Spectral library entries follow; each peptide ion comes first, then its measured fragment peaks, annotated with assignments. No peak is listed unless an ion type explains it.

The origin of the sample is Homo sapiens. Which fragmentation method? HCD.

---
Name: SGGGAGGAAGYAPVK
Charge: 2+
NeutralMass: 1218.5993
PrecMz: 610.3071
MZ: [129.102, 130.086, 145.061, 147.113, 169.134, 184.072, 186.087, 197.128, 202.083, 241.093, 243.109, 259.103, 302.145, 312.130, 330.140, 343.234, 369.153, 414.271, 426.172, 497.210, 634.354, 705.393, 776.427, 833.450, 890.471, 961.515]
y: [18, 11, 10, 24, 16, 13, 9, 12, 12, 22, 8, 13, 9, 30, 12, 100, 16, 41, 10, 13, 46, 42, 18, 28, 83, 15]
assignment: ["y1-H2O", "y1-NH3", "b2", "y1", "internal PV-CO", "b3-H2O", "internal GGA", "internal PV", "b3", "b4-H2O", "internal GGGA", "b4", "a5", "b5-H2O", "b5", "y3", "b6-H2O", "y4", "b7-H2O", "b8-H2O", "y6", "y7", "y8", "y9", "y10", "y11"]
Confidence: confident, 99%

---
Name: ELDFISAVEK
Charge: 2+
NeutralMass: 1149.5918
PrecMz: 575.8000
MZ: [120.081, 129.102, 147.113, 201.124, 215.139, 225.123, 235.108, 258.145, 263.103, 276.156, 340.150, 375.224, 387.185, 446.262, 487.219, 533.294, 646.379, 793.443, 908.480]
y: [100, 6, 6, 5, 44, 20, 20, 28, 5, 26, 21, 18, 6, 7, 6, 88, 47, 17, 41]
assignment: ["imm. F", "y1-H2O", "y1", "internal IS", "a2", "b2-H2O", "internal DF-CO", "y2-H2O", "internal DF", "y2", "b3-H2O", "y3", "internal SAVE", "y4", "b4-H2O", "y5", "y6", "y7", "y8"]
Confidence: fairly confident, 90%

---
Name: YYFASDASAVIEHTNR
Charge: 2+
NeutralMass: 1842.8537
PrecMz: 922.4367
MZ: [110.072, 120.081, 136.076, 175.120, 219.113, 283.143, 299.139, 311.137, 327.134, 382.175, 390.208, 421.172, 474.203, 527.268, 545.241, 650.323, 656.310, 759.376, 769.395, 868.464, 939.502, 1026.533, 1097.569, 1212.600, 1282.601, 1299.631, 1370.668, 1517.735]
y: [21, 31, 71, 16, 18, 11, 100, 17, 91, 10, 14, 9, 31, 33, 7, 9, 33, 13, 41, 32, 33, 53, 43, 36, 8, 67, 45, 33]
assignment: ["imm. H", "imm. F", "imm. Y", "y1", "internal FA", "internal YF-CO", "a2", "internal YF", "b2", "internal YFA", "y3", "internal FASD", "b3", "y4", "b4", "y12²⁺", "y5", "y14²⁺", "y6", "y7", "y8", "y9", "y10", "y11", "y12-NH3", "y12", "y13", "y14"]
Confidence: confident, 99%